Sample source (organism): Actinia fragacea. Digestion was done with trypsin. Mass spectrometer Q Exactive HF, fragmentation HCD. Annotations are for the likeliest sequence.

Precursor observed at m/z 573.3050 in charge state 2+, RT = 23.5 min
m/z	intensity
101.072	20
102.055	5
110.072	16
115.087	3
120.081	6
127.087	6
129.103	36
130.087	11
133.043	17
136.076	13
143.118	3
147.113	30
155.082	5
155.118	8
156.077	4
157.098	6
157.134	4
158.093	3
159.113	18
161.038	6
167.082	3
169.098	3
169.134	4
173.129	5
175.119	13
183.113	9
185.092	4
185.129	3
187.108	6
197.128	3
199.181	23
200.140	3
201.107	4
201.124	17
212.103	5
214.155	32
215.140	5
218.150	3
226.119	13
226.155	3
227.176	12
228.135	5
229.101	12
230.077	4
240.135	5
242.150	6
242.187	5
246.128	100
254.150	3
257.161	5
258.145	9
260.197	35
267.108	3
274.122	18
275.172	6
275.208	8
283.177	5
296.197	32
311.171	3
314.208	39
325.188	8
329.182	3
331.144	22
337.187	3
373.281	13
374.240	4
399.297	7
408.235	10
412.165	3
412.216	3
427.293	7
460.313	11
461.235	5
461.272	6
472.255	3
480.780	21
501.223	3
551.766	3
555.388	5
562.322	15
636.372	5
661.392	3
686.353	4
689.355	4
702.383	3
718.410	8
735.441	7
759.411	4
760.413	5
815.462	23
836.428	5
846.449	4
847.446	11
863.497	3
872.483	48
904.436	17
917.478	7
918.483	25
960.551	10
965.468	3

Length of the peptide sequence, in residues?
11 amino acid residues.

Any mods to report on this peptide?
Yes (carbamidomethylation on C1).

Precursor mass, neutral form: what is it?
1144.595 Da, the result of (m/z minus 1.00728) times 2.

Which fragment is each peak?
y1 147.113 | y2 275.172 | y3 374.240 | y4 461.272 | y5 562.322 | y6 661.392 | y7 718.410 | y8 815.462 | y8^2 408.235 | y9 872.483 | b2 274.122 | b3 331.144 | y1-H2O 129.103 | y1-NH3 130.087 | y2-H2O 257.161 | y2-NH3 258.145 | a1 133.043 | a2 246.128 | internal-GPG 212.103 | internal-PGV 254.150 | internal-GPGV 311.171 | internal-LGPG 325.188 | Imm-Q 101.072

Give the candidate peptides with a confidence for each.
C[Carbamidomethyl]LGPGVTSVQK
ID confidence: 0.99
Lower-ranked matches: n/a

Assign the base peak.
You are looking at a2 at m/z 246.128, which corresponds to the first 2 residues (CL), charge 1+, minus CO.

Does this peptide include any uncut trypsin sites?
Zero.

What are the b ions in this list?
b2 and b3.